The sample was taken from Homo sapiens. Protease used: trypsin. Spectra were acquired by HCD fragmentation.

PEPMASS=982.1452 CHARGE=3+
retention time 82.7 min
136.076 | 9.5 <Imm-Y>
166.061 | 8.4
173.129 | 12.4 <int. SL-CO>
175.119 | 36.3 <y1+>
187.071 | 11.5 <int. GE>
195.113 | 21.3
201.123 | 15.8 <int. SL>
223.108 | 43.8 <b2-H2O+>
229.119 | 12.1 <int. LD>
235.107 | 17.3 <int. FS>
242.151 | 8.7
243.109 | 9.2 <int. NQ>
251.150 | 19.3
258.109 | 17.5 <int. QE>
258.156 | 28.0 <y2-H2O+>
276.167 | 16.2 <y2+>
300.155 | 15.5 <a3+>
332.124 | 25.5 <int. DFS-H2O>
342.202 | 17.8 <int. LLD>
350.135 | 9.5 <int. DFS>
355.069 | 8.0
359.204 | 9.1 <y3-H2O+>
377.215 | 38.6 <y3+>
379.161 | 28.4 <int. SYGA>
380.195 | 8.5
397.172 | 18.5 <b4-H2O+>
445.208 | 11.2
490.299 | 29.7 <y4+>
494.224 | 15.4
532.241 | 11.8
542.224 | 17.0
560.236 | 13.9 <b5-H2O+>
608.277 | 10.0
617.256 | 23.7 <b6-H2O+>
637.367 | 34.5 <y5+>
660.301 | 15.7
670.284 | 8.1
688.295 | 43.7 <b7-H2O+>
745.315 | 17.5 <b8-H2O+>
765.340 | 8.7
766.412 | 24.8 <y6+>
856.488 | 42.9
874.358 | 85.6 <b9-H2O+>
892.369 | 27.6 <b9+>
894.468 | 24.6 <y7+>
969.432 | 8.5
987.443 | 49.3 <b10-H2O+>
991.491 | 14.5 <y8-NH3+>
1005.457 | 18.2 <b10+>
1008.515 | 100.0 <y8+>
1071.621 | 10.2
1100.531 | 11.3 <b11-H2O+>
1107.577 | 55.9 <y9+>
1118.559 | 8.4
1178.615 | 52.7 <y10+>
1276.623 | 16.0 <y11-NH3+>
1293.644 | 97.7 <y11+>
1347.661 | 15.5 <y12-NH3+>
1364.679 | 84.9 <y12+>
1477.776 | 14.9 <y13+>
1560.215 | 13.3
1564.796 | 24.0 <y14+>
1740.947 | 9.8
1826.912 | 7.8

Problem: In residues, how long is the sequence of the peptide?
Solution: 27 residues long.

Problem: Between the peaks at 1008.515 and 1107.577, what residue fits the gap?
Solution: The spacing of 99.062 matches valine (V), whose residue mass is 99.068.

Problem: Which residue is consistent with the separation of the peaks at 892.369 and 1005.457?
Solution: The peaks are 113.088 apart, matching leucine or isoleucine (L/I) with residue mass 113.084.

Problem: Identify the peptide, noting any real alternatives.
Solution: (ac)-TPSSYGAGELLDFSLADAVNQEFLTTR
Reliability: 99%

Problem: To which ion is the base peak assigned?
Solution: The peak at m/z 1008.515 belongs to y8+, i.e. the last 8 residues (NQEFLTTR), charge 1+.

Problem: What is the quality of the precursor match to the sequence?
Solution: theoretical_mz=982.1452; error=0.0 ppm.

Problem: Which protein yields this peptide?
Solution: Desmin (DES, P17661), residues 79 to 105.